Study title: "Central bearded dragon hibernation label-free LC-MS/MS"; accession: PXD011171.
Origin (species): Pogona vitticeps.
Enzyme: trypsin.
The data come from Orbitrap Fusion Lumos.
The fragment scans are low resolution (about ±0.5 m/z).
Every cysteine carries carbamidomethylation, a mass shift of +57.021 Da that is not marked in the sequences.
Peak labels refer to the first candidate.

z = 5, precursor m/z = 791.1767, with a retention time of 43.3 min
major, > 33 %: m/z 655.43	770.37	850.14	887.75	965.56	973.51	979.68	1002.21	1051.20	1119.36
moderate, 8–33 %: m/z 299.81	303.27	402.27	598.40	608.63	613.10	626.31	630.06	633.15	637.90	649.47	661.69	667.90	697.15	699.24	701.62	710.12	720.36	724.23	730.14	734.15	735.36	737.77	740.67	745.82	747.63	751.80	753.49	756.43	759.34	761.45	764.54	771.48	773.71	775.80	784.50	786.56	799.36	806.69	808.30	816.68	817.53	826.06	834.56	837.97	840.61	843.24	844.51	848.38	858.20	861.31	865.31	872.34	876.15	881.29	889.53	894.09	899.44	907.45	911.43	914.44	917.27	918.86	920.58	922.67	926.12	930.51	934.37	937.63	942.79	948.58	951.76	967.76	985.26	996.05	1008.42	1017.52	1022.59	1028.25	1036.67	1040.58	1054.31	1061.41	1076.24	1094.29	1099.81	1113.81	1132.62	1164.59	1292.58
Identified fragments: y3+ +GAR 303.27, y4+ +V 402.27, y6+ +PV 598.40, y7+ +G 655.43, y8+ +D 770.37, y9+ +C 930.51, y10+ +S 1017.52, y11+ +D 1132.62, y12+ +C 1292.58, b18++ 1119.36, b21+++ +PNV 850.14, b25+++ 1008.42, b14++ or b22+++ 887.75, y8+ 13C 771.48
Proposed peptides:
#1 EHLHRQSCSQERPQNLVHPNVICDSCDGPVVGAR, 0.99
Mods: only the fixed ones | Elemental formula: C161H259N57O54S3 | Theoretical neutral mass: 3950.8435 Da | Mass error: +0.9 ppm | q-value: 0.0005 | Source protein: Sequestosome-1 isoform X1 (SQSTM1, A0A6J0SQ06) | Location: 101-134 | Species: Pogona vitticeps | Measured neutral mass: 3950.847 Da | Residues the ladder does not order: E1-H18, P19-V21, P29-V30, G32-R34